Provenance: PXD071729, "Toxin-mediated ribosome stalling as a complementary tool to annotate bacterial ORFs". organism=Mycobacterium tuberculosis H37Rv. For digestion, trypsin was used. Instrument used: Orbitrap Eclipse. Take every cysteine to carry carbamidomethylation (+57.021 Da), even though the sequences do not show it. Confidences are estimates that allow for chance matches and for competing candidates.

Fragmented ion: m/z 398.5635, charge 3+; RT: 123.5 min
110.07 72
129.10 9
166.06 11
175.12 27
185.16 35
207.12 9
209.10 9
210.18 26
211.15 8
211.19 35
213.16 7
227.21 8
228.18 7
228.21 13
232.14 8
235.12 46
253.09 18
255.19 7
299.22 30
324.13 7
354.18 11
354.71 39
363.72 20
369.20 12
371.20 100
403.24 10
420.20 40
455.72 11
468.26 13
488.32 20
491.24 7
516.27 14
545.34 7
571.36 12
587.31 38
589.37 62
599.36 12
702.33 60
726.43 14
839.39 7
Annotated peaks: 175.12 y1, 488.32 y4, 589.37 y5, 726.43 y6, 363.72 y6 2+, 371.20 b3, 468.26 b4, 571.36 y5-H2O, 354.71 y6-H2O 2+, 403.24 y7-H2O 2+, 354.18 b3-NH3, 587.31 b5-H2O, 228.18 a2, 207.12 int. PH-CO, 235.12 int. PH, 110.07 Imm-H
Assignment: RVDPHTTLVR (almost certain, 99%)
Elemental formula: C51H88N18O15
Mass error: +0.9 ppm
Species: Mycobacterium tuberculosis
Order not fixed by the main ion series: R1-D3, T7-V9
Further peaks fit a co-eluting peptide: LVAAHDAFHGR (3+), giving 213.16 b2, 232.14 y2, 369.20 y3, 516.27 y4, 702.33 y6, 839.39 y7